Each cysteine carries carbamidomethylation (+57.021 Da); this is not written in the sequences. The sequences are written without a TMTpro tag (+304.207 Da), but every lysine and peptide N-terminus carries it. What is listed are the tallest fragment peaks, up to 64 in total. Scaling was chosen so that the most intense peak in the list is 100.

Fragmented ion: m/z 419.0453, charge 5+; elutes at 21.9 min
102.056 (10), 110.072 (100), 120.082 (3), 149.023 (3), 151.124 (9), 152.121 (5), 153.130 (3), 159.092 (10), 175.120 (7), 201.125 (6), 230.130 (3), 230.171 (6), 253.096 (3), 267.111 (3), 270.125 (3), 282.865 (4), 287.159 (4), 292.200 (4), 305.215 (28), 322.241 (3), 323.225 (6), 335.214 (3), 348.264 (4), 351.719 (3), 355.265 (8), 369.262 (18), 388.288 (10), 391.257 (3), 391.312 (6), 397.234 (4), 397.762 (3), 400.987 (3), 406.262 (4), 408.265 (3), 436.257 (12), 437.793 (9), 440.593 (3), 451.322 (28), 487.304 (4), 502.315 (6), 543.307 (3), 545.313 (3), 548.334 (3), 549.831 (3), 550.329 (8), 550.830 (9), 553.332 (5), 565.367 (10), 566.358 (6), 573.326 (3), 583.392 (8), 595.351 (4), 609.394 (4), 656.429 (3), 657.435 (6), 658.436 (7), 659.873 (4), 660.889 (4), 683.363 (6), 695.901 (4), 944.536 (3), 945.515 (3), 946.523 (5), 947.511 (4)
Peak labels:
  451.322 y1 +K
  565.367 y2 +N
  351.719 y3 2+ +H
  369.262 b1 2+ +K
  437.793 b2 2+ +H
  292.200 b2 3+
  502.315 b3 2+ +E
  335.214 b3 3+
  595.351 b4 2+ +W
  397.234 b4 3+
  659.873 b5 2+ +E
  548.334 y2-NH3
  267.111 HE internal
  102.056 immonium E
  110.072 immonium H
  159.092 immonium W
  305.215 whole tag
ID: KHEWEAHNK
Confidence: near certain, 99%
Modified residues: only the fixed ones
Monoisotopic mass: 2090.1843 Da
Precursor error: +2.8 ppm
Matched intensity: 52%
Bonds covered: 8 of 8
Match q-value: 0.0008
From protein: Spectrin beta chain, non-erythrocytic 1 (Sptbn1, Q62261)
Residues the ladder does not order: none

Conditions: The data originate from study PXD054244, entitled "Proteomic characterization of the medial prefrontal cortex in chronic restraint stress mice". Biological source: Mus musculus. The enzyme used for digestion was trypsin. The experiment used Orbitrap Fusion Lumos as its mass spectrometer.